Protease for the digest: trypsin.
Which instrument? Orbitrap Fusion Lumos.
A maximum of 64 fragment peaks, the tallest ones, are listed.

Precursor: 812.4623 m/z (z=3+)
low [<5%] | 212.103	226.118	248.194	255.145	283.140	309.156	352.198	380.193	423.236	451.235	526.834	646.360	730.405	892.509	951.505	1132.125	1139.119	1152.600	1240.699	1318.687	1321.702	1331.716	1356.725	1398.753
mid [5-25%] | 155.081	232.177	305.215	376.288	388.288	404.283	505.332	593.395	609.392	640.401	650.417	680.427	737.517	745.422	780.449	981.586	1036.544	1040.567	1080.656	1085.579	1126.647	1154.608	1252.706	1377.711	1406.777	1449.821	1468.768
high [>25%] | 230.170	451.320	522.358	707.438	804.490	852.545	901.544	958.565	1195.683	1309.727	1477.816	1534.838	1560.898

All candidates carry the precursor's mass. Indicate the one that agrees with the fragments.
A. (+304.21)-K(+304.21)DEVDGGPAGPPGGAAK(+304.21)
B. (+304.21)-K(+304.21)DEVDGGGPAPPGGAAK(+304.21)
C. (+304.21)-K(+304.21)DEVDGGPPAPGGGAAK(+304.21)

A: (+304.21)-K(+304.21)DEVDGGPAGPPGGAAK(+304.21).

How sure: secure, 99%
Fragment ions: [(451.320, "y1"), (522.358, "y2"), (593.395, "y3"), (650.417, "y4"), (707.438, "y5"), (804.490, "y6"), (901.544, "y7"), (958.565, "y8"), (1126.647, "y10"), (1240.699, "y12"), (737.517, "b1"), (852.545, "b2"), (981.586, "b3"), (1080.656, "b4"), (1195.683, "b5"), (1252.706, "b6"), (1309.727, "b7"), (1406.777, "b8"), (1477.816, "b9"), (1534.838, "b10"), (505.332, "y2-NH3"), (646.360, "b7-H2O^2+"), (730.405, "b9-H2O^2+"), (1449.821, "a9"), (155.081, "int(GP)"), (212.103, "int(GGP)"), (226.118, "int(GPA)"), (283.140, "int(GGPA)"), (309.156, "int(GPPG)"), (380.193, "int(PPGGA)"), (305.215, "tag ion")]